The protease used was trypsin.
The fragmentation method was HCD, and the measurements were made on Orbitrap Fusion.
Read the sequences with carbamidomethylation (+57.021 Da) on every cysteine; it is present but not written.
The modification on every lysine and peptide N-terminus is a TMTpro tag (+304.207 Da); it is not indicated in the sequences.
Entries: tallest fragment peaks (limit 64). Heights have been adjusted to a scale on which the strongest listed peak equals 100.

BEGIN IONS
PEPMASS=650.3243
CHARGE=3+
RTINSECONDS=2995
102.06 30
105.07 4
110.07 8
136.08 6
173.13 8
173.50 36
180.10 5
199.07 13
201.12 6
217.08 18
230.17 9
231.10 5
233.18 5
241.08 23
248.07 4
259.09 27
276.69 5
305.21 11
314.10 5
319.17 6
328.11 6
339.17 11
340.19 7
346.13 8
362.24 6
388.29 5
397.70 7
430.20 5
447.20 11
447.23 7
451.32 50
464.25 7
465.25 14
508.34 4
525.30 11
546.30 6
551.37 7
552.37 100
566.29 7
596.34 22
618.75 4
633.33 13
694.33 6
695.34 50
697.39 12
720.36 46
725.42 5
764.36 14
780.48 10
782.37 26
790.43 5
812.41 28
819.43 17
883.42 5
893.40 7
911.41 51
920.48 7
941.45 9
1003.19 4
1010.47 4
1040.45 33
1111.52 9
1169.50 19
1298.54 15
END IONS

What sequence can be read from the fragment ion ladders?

The 3+ precursor at m/z 650.3243 corresponds to a neutral mass of 1947.951 Da.

y ions read from the C-terminal end; the starting point is water plus a proton (19.018):
y1 451.32: +432.30 = K(+304.21)
y2 552.37: +101.05 = T
y4 780.48: +228.11 = maybe D + L/I, or E + V, or M + P; order not shown
From: last y ion; to: whole peptide (MH+); difference: 1168.48 = an unassigned stretch

The b-ion series, read from the N-terminus, with a start of 1.007 (one proton):
b1 465.25: +464.24 = C(+57.02) with the terminal +304.21
b2 566.29: +101.04 = T
b3 695.34: +129.05 = E
b4 782.37: +87.03 = S
b5 911.41: +129.04 = E
b6 1040.45: +129.04 = E
b7 1169.50: +129.05 = E
b8 1298.54: +129.04 = E
What remains between the final b ion and the whole peptide (MH+, less water)? 632.41 = an unassigned stretch

From b 1298.54, y 552.37 and the neutral mass: 99.06 = V

It matches CTESEEEEVTK, which is 1947.959 Da by calculation.

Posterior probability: 0.99
Fragment matches: 552.37 is y2+ | 911.41 is b5+ | 451.32 is y1+ | 695.34 is b3+ | 1040.45 is b6+ | 102.06 is immonium E | 259.09 is internal EE | 782.37 is b4+ | 241.08 is internal EE-H2O | 1169.50 is b7+ | 217.08 is internal ES | 1298.54 is b8+ | 465.25 is b1+ | 764.36 is b4-H2O+ | 199.07 is internal ES-H2O | 305.21 is cleaved tag | 780.48 is y4+ | 346.13 is internal ESE | 173.13 is internal VT-CO | 566.29 is b2+ | 893.40 is b5-H2O+ | 201.12 is internal VT | 328.11 is internal ESE-H2O | 883.42 is a5+ | 276.69 is y2++ | 231.10 is internal TE
Looks chimeric with: GYATDESTVSSVQGSR (3+), giving 319.17 is y3+ | 447.23 is y4+ | 525.30 is b2+ | 546.30 is y5+ | 596.34 is b3+ | 633.33 is y6+ | 697.39 is b4+ | 720.36 is y7+ | 812.41 is b5+ | 819.43 is y8+ | 920.48 is y9+ | 941.45 is b6+